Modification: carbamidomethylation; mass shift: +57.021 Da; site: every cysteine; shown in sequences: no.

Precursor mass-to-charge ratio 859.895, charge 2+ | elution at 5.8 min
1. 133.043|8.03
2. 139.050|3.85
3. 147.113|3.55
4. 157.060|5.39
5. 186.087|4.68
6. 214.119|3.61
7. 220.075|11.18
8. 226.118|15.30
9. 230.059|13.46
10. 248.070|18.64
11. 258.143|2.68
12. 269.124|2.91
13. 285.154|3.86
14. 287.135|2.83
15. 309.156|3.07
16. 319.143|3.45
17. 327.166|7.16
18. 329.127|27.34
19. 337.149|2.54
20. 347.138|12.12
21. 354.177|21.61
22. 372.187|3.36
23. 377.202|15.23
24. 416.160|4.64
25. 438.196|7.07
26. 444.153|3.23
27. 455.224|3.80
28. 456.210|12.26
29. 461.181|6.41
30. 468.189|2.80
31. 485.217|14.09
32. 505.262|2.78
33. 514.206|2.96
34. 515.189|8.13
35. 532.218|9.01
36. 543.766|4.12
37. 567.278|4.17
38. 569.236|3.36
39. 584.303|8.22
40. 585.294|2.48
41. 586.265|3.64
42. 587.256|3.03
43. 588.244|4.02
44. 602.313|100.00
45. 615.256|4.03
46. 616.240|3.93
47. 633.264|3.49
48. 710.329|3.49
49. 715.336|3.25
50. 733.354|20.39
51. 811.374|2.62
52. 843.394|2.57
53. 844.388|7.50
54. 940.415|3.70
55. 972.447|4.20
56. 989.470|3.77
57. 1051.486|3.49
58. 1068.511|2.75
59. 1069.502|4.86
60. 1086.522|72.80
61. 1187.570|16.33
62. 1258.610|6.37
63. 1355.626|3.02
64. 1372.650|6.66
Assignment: CSVNATPQQMPQTEK (confidence 99%)
Chemical formula: C69H115N21O26S2
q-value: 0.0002
Observed mass: 1717.775 Da
Labelled peaks:
133.043: a_1
147.113: y_1
186.087: internal NA
214.119: internal VN
220.075: a_2
226.118: internal PQ
230.059: b_2-H2O
248.070: b_2
258.143: y_2-H2O
269.124: internal NAT-H2O
285.154: internal VNA
287.135: internal NAT
309.156: internal TPQ-H2O
319.143: a_3
327.166: internal TPQ
329.127: b_3-H2O
347.138: b_3
354.177: internal PQQ
372.187: internal SVNA
377.202: y_3
444.153: b_4-NH3
455.224: internal TPQQ
456.210: internal PQTE
461.181: b_4
485.217: internal PQQM
505.262: y_4
514.206: b_5-H2O
515.189: b_5-NH3
532.218: b_5
543.766: y_9++
584.303: y_5-H2O
602.313: y_5
615.256: b_6-H2O
616.240: b_6-NH3
633.264: b_6
710.329: internal PQQMPQ
733.354: y_6
843.394: y_7-H2O
844.388: y_7-NH3
972.447: y_8-NH3
989.470: y_8
1068.511: y_9-H2O
1069.502: y_9-NH3
1086.522: y_9
1187.570: y_10
1258.610: y_11
1355.626: y_12-NH3
1372.650: y_12

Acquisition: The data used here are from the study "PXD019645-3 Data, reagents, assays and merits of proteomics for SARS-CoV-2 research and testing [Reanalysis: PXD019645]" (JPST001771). The sample: material: cells. Digestion: trypsin. Recorded on Orbitrap Fusion Lumos.